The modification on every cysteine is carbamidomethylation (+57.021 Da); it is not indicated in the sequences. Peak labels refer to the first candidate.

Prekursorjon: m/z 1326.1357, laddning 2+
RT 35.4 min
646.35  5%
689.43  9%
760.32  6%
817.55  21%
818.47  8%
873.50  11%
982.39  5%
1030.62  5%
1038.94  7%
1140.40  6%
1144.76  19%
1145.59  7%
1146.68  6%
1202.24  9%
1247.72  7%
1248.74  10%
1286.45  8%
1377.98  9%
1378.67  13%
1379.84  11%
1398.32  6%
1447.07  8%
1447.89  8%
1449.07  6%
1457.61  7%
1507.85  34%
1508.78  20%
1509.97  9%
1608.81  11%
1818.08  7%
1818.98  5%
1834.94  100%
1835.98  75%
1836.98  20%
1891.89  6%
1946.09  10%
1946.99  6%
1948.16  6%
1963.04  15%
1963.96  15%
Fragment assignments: [(646.35, "y5"), (689.43, "b6"), (760.32, "y6"), (817.55, "b7"), (818.47, "b7 isotope"), (873.50, "y7"), (1144.76, "b10"), (1145.59, "b10 isotope"), (1146.68, "y10"), (1247.72, "y11"), (1507.85, "y13"), (1508.78, "y13 isotope"), (1608.81, "y14"), (1834.94, "y16"), (1835.98, "y16 isotope"), (1891.89, "b17"), (1963.04, "y17"), (1963.96, "y17 isotope")]
Top candidate: ADLFEIQPETPYTSADLNWQNAK
Estimated probability: 0.90
Molecular formula: C119H175N29O40; Calculated mass: 2650.2551 Da; Precursor error: +0.7 ppm; Intensity explained: 67%; Bond coverage: 9 of 22; From protein: Flavodoxin (B2M23_01710, A0AAC9QRJ4); Protein positions: 28-50; Order taken from the database: A1-I6, P8-E9, P11-Y12, S14-D16, W19-K23

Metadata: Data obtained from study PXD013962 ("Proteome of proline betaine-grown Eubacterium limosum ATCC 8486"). Sample: Eubacterium limosum. Conditions of this sample: strain: ATCC 8486; material: cells; medium: defined medium with 50 mM proline betaine; treatment: growth substrate proline betaine. Enzyme: trypsin. The instrument in this experiment was Orbitrap Fusion. Fragment m/z values are accurate only to about 0.5.